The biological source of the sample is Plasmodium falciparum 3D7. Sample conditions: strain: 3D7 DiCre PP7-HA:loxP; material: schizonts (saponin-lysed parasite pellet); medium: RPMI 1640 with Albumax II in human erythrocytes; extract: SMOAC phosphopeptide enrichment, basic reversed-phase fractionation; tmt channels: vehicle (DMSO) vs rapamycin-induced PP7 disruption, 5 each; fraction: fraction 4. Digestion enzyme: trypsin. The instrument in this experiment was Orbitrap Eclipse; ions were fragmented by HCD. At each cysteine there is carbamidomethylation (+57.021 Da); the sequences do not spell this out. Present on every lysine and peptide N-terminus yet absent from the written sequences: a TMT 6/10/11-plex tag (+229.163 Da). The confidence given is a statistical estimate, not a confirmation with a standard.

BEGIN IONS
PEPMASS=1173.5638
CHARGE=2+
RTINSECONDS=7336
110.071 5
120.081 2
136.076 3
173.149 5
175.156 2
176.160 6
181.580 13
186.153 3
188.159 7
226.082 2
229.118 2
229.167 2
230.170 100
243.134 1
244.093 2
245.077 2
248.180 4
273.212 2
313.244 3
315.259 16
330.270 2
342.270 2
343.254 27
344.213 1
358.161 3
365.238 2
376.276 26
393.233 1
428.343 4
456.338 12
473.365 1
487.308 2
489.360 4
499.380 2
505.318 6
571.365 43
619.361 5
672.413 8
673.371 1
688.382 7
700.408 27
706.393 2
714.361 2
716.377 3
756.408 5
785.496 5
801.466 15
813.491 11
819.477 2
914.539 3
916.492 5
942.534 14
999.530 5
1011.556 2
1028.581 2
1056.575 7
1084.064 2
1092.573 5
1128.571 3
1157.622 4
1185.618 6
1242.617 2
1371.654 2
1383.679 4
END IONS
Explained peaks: y1 376.276, y2 505.318, y3 619.361, b1 343.254, b2 456.338, b3 571.365, b4 700.408, b5 813.491, b6 942.534, b7 1056.575, b8 1185.618, y2-H2O 487.308, y4-H3PO4 688.382, y5-H3PO4 801.466, y6-H3PO4 916.492, b10-CH4SO 1383.679, a1 315.259, a2 428.343, a4 672.413, a5 785.496, a6 914.539, a7 1028.581, a8 1157.622, internal EN-H2O 226.082, internal LD 229.118, internal EL 243.134, internal EN 244.093, internal DE 245.077, internal LDE 358.161, cleaved tag 230.170
Putative peptide: LLDELENEM(+15.99)DIS(+79.97)NEK (near certain)
Modified residues: oxidation on M9 and phosphorylation on S12
Calculated mass: 2345.1115 Da
Precursor mass error: +0.7 ppm
Share of listed intensity explained: 77%
Organism: Plasmodium falciparum
Observed mass: 2345.113 Da
Residues the ladder does not order: M9-S12